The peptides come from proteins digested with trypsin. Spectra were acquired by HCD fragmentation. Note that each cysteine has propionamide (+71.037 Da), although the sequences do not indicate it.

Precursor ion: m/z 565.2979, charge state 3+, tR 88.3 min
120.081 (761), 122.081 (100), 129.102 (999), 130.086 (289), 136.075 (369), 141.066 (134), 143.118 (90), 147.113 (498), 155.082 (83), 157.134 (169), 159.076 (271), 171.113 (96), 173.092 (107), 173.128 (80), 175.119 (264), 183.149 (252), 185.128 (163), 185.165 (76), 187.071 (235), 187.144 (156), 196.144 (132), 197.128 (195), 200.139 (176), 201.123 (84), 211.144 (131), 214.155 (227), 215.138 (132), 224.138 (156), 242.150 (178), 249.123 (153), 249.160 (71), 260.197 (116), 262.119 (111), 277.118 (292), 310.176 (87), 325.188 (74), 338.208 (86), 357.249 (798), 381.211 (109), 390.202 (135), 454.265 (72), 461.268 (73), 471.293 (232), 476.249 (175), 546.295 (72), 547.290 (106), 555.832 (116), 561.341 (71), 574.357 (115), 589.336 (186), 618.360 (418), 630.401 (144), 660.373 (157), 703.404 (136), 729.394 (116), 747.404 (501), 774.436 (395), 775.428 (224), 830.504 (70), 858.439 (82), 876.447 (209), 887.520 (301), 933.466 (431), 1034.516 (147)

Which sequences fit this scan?
AKFEIATGEEFNPIK 99%

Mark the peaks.
120.081 is imm F, 129.102 is y1-18, 130.086 is y1-17, 141.066 is internal-TG-18, 147.113 is y1, 155.082 is internal-AT-18, 157.134 is internal-IA-28, 159.076 is internal-TG, 173.092 is internal-AT, 183.149 is internal-PI-28, 185.128 is internal-IA, 187.071 is internal-GE, 200.139 is b2, 211.144 is internal-PI, 249.123 is internal-FE-28, 260.197 is y2, 262.119 is internal-FN, 277.118 is internal-FE, 325.188 is internal-NPI, 357.249 is y3, 381.211 is b7(2+), 390.202 is internal-FEI, 454.265 is y4-17, 471.293 is y4, 476.249 is b4, 561.341 is a5, 589.336 is b5, 618.360 is y5, 660.373 is b6, 729.394 is y6-18, 747.404 is y6, 858.439 is y7-18, 876.447 is y7, 933.466 is y8, 1034.516 is y9